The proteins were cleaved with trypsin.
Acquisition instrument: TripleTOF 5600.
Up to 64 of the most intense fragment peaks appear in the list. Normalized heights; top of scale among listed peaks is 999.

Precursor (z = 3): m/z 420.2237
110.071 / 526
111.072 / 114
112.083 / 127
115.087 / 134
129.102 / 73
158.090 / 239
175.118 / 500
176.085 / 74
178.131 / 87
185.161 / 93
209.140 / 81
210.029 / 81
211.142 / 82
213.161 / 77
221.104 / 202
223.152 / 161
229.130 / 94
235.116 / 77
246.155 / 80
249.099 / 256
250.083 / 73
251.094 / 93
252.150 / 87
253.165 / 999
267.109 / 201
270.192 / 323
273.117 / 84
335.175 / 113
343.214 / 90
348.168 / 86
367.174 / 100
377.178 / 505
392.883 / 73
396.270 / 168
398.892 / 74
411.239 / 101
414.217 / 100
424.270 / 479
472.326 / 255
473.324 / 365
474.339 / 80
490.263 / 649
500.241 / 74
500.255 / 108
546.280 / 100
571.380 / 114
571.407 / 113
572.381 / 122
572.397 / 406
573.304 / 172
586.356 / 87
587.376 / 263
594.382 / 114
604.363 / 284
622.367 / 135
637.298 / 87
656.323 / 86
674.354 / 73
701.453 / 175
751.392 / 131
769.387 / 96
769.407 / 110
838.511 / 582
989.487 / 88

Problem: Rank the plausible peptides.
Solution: LRPGPTM[Oxidation]ISDR (99%)

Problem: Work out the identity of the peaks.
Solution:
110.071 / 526 unknown
111.072 / 114 unknown
112.083 / 127 unknown
115.087 / 134 unknown
129.102 / 73 unknown
158.090 / 239 y1-NH3
175.118 / 500 y1
176.085 / 74 unknown
178.131 / 87 unknown
185.161 / 93 unknown
209.140 / 81 unknown
210.029 / 81 unknown
211.142 / 82 unknown
213.161 / 77 unknown
221.104 / 202 unknown
223.152 / 161 unknown
229.130 / 94 unknown
235.116 / 77 unknown
246.155 / 80 unknown
249.099 / 256 unknown
250.083 / 73 unknown
251.094 / 93 unknown
252.150 / 87 unknown
253.165 / 999 b2-NH3
267.109 / 201 unknown
270.192 / 323 b2
273.117 / 84 y2-NH3
335.175 / 113 unknown
343.214 / 90 unknown
348.168 / 86 unknown
367.174 / 100 unknown
377.178 / 505 y3
392.883 / 73 unknown
396.270 / 168 a4
398.892 / 74 p-CH4SO(3+)
411.239 / 101 unknown
414.217 / 100 p-H2O(3+)
424.270 / 479 b4
472.326 / 255 unknown
473.324 / 365 unknown
474.339 / 80 unknown
490.263 / 649 y4
500.241 / 74 unknown
500.255 / 108 unknown
546.280 / 100 unknown
571.380 / 114 unknown
571.407 / 113 unknown
572.381 / 122 unknown
572.397 / 406 unknown
573.304 / 172 y5-CH4SO
586.356 / 87 unknown
587.376 / 263 unknown
594.382 / 114 unknown
604.363 / 284 b6-H2O
622.367 / 135 b6
637.298 / 87 y5
656.323 / 86 unknown
674.354 / 73 unknown
701.453 / 175 unknown
751.392 / 131 b7-H2O
769.387 / 96 unknown
769.407 / 110 b7
838.511 / 582 unknown
989.487 / 88 unknown

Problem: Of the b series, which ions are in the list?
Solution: b2, b4, b6 and b7.